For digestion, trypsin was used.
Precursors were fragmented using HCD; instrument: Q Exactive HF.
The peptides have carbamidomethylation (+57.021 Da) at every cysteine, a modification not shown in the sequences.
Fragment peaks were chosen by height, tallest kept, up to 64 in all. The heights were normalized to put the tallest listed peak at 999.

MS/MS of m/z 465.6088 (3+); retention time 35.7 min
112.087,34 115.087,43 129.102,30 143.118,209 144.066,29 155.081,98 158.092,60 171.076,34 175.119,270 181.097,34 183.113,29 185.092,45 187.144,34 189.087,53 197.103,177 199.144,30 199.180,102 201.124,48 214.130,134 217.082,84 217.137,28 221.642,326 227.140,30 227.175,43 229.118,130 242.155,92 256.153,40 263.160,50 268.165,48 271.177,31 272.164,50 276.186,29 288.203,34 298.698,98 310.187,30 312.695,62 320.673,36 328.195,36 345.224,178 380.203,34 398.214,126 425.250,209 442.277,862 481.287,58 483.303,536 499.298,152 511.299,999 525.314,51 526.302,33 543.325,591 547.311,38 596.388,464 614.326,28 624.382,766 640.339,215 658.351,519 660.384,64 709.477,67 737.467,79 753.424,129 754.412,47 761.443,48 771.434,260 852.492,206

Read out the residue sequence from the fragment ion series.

The precursor appears at m/z 465.6088 with charge 3+; its neutral mass is 1393.805 Da.

From the C-terminus, the y series, with water plus one proton (19.018) as its origin:
y1 175.119: +156.101 = R
y2 288.203: +113.084 = L/I
y3 345.224: +57.021 = G
y4 442.277: +97.053 = P
y5 543.325: +101.048 = T
y6 658.351: +115.026 = D
y7 771.434: +113.083 = L/I
From the final y ion to the whole peptide (MH+): 623.38 = an unresolved gap

b ladder, read from the N-terminal end, beginning with a proton (1.007):
b2 214.130: +213.123 = a gap that could be G + R, or N + V
b4 398.214: +184.084 = a gap that could be P + S
b5 511.299: +113.085 = L/I
b6 624.382: +113.083 = L/I
b7 737.467: +113.085 = L/I
b8 852.492: +115.025 = D

So far the sequence reads <213.123><184.084>LLLDTPGLR, with masses in place of the unread parts. L is written for L/I.

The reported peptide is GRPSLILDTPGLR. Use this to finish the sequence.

GR weighs 213.123, for the gap of 213.123.
PS weighs 184.085, for the gap of 184.084.
Its calculated mass is 1393.804 Da, and the precursor gives 1393.805.

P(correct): 0.99
Fragment matches: [(112.087, "Imm-R-NH3"), (155.081, "internal PG"), (158.092, "y1-NH3"), (175.119, "y1"), (183.113, "internal SL-H2O"), (185.092, "internal PS"), (189.087, "internal DT-CO"), (197.103, "b2-NH3"), (199.180, "internal LI-CO"), (201.124, "internal SL"), (214.130, "b2"), (217.082, "internal DT"), (221.642, "y4++"), (227.175, "internal LI"), (229.118, "internal LD"), (256.153, "b5++"), (263.160, "y5-H2O++"), (268.165, "internal PGL"), (271.177, "y2-NH3"), (272.164, "y5++"), (288.203, "y2"), (312.695, "b6++"), (320.673, "y6-H2O++"), (328.195, "y3-NH3"), (345.224, "y3"), (380.203, "b4-H2O"), (398.214, "b4"), (425.250, "y4-NH3"), (442.277, "y4"), (483.303, "a5"), (511.299, "b5"), (525.314, "y5-H2O"), (526.302, "y5-NH3"), (543.325, "y5"), (596.388, "a6"), (624.382, "b6"), (640.339, "y6-H2O"), (658.351, "y6"), (737.467, "b7"), (753.424, "y7-H2O"), (754.412, "y7-NH3"), (771.434, "y7"), (852.492, "b8")]